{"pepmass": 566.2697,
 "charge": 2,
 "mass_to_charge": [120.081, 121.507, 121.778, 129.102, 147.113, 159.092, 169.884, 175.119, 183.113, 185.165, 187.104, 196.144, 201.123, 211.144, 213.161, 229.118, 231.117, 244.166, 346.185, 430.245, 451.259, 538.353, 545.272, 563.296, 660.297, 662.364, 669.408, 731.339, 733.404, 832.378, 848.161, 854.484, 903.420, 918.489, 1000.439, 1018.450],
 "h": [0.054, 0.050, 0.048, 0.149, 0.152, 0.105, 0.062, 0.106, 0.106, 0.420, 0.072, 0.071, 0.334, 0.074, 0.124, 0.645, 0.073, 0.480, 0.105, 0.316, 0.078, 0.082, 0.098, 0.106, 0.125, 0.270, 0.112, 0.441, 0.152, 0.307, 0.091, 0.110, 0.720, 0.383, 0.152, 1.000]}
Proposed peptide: IDATAN[Deamidated]DWPK (confidence 0.99)
Mods: deamidation on N6 | Elemental formula: C50H74N12O18 | Matched intensity: 65% | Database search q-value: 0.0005 | Measured neutral mass: 1130.525 Da | Order not fixed by the main ion series: none
Fragment annotation: 147.11 -> y1 +K, 244.17 -> y2 +P, 430.25 -> y3 +W, 545.27 -> y4 +D, 660.30 -> y5 +N[Deamidated], 731.34 -> y6 +A, 832.38 -> y7 +T, 903.42 -> y8 +A, 1018.45 -> y9 +D, 229.12 -> b2 +ID, 129.10 -> y1-H2O, 1000.44 -> y9-H2O, 201.12 -> a2, 159.09 -> imm W

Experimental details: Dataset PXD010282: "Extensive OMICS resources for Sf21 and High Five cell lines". The study's record names Spodoptera frugiperda and Trichoplusia ni. Sample conditions: strain: High Five; material: cells; extract: tryptic peptides, high pH reversed-phase prefractionated; method: MaxQuant Andromeda peak list, HCD FTMS. Digestion of the proteins employed trypsin. Fragment m/z values are singly charged equivalents where a charge could be assigned, and as recorded otherwise.